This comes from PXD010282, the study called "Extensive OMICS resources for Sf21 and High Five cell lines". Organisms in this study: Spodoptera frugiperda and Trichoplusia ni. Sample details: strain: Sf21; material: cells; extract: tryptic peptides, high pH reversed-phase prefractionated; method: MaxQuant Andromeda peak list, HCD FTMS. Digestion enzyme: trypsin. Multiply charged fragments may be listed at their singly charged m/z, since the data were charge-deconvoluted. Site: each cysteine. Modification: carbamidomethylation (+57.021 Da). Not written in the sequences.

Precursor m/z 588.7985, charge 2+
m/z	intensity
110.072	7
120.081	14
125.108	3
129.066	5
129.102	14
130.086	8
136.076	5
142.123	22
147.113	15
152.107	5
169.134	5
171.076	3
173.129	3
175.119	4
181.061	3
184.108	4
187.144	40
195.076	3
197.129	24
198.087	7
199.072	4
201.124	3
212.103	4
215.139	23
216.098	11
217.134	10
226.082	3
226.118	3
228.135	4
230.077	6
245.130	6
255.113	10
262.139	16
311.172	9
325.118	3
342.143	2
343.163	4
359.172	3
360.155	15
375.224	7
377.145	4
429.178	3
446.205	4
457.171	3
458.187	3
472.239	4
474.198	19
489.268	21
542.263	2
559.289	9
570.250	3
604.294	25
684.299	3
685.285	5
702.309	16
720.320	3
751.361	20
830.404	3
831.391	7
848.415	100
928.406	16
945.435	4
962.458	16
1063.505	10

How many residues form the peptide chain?
Number of residues: 10.

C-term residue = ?
Lysine, written K.

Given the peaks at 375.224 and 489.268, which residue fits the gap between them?
Observed difference: 114.044. Matching residue: asparagine (N). Residue mass: 114.043.

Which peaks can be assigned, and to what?
y1 +K at 147.113 | y2 +D at 262.139 | y3 +L at 375.224 | y4 +N at 489.268 | y5 +D at 604.294 | y6 +F at 751.361 | y7 +P at 848.415 | y8 +N at 962.458 | y9 +T at 1063.505 | b2 +IT at 215.139 | y1-H2O at 129.102 | y1-NH3 at 130.086 | y4-NH3 at 472.239 | y7-H2O at 830.404 | y7-NH3 at 831.391 | y8-NH3 at 945.435 | b2-H2O at 197.129 | b3-H2O at 311.172 | a2 at 187.144 | internal NP-CO at 184.108 | internal TN-H2O at 198.087 | internal NP at 212.103 | internal TN at 216.098 | internal PF-CO at 217.134 | internal NL at 228.135 | internal DN at 230.077 | internal PF at 245.130 | internal DNL at 343.163 | internal NPF at 359.172 | internal PFD at 360.155 | internal FDN at 377.145 | internal DNLD at 458.187 | internal NPFD at 474.198 | internal PFDNLD at 702.309 | immonium F at 120.081

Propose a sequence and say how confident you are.
- ITNPFDNLDK - 0.99

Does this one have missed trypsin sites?
None were missed.

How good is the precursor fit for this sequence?
A theoretical m/z of 588.7984 puts the error at +0.2 ppm.